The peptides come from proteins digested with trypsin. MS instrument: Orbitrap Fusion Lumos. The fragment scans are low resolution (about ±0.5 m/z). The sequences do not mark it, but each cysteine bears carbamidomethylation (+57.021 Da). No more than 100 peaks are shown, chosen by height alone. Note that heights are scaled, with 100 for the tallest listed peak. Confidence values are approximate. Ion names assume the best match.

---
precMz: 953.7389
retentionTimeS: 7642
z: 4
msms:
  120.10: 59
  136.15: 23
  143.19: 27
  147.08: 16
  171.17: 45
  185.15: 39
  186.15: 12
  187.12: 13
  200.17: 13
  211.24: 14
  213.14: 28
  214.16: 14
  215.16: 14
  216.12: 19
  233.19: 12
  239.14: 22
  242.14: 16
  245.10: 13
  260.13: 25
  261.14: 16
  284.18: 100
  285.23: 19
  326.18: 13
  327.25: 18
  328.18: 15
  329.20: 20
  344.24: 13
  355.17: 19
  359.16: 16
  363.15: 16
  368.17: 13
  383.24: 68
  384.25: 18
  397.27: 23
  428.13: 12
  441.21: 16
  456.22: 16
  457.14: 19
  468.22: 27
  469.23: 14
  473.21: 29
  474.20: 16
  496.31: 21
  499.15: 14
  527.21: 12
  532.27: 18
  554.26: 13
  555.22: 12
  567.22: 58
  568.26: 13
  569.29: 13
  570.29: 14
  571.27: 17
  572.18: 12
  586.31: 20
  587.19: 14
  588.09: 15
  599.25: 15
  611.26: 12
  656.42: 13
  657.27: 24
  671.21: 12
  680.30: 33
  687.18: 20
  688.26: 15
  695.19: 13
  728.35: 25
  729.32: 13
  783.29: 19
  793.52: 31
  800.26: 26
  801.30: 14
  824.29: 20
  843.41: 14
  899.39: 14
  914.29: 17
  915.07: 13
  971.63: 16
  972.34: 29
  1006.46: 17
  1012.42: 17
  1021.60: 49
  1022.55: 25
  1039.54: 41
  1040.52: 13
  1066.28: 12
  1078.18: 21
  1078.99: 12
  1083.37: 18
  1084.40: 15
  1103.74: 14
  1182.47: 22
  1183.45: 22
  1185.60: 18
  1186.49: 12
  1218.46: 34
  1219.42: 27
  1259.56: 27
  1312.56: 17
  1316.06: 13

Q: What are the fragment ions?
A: y1 +K 147.08 | y2 +L 260.13 | y3 +V 359.16 | y4 +N 473.21 | y5 +L 586.31 | y6 +A 657.27 | y7 +A 728.35 | y8 +D 843.41 | y9 +Y 1006.46 | y11 +PD 1218.46 | y14++ +THE 793.52 | y18++ 1021.60 | y19++ +L 1078.18 | y21++ +SQ 1185.60 | b2 +AV 171.17 | b3 +I 284.18 | b4 +V 383.24 | b5 +L 496.31 | b6 +D 611.26 | b10 1083.37 | b11 +V 1182.47 | y2-H2O 242.14 | y4-NH3 456.22 | Imm-F 120.10 | Imm-Y 136.15 | b4 iso1 384.25 | y7 iso1 729.32 | b10 iso1 1084.40 | y11 iso1 1219.42

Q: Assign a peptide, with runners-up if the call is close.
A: AVIVLDENDNVIFSQLVDEITHEPDYDAALNVLK
ID confidence: 0.99

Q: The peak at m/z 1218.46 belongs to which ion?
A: Peak at m/z 1218.46, assigned y11: the last 11 residues (PDYDAALNVLK), charge 1+.

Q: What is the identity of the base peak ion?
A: mz=284.18; ion=b3; description=the first 3 residues (AVI), charge 1+

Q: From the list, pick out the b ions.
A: b2, b3, b4, b5, b6, b10 and b11.